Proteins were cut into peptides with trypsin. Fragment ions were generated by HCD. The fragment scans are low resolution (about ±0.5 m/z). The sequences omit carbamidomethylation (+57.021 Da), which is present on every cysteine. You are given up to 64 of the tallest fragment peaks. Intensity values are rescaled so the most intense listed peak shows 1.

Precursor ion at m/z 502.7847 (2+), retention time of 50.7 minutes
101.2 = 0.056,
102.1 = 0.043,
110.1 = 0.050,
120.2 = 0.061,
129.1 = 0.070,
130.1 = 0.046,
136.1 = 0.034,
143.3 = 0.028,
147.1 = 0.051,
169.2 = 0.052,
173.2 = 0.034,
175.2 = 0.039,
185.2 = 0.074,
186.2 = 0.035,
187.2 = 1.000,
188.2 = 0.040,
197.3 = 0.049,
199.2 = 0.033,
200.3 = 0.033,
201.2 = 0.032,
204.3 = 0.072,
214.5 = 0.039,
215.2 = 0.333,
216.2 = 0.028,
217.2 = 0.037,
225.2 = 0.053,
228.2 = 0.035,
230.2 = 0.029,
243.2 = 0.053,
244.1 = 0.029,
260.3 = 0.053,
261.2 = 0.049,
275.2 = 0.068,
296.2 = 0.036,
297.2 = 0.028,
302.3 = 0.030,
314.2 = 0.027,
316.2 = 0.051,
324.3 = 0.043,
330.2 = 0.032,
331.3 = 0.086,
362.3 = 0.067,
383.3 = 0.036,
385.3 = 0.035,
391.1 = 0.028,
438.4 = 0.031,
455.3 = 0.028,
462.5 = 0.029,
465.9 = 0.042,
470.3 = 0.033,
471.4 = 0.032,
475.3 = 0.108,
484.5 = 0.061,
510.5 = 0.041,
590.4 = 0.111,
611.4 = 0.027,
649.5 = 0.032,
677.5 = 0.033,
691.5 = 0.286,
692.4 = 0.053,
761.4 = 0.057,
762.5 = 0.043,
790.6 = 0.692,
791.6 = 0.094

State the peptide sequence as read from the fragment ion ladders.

The precursor sits at m/z 502.7847 with charge 2+, so the neutral mass is 1003.555 Da.

For the y series, read from the C-terminus and start from water plus a proton (19.018):
y1 147.1: +128.1 = K/Q
y2 204.3: +57.2 = G
y3 275.2: +70.9 = A
y4 362.3: +87.1 = S
y5 475.3: +113.0 = L/I
y6 590.4: +115.1 = D
y7 691.5: +101.1 = T
y8 790.6: +99.1 = V
Last y -> MH+ (whole peptide): 214.0 = possibly D + V, or L/I + T (order not shown)

Beginning at a proton (1.007), read the b ions from the N-terminus:
b2 215.2: +214.2 = possibly D + V, or L/I + T (order not shown)
b3 314.2: +99.0 = V

Putting the steps together: (214.2 Da)VTDLSAG(K/Q). This is not a full sequence. Read L as L or I.

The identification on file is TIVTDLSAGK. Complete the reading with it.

The gap of 214.2 is TI, calculated 214.132.
Peptide mass: 1003.555 Da (calculated).

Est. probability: 99%
Matched peaks:
147.1: y1
187.2: a2
197.3: b2-H2O
204.3: y2
215.2: b2
275.2: y3
296.2: b3-H2O
314.2: b3
362.3: y4
475.3: y5
590.4: y6
691.5: y7
692.4: y7+i
790.6: y8
791.6: y8+i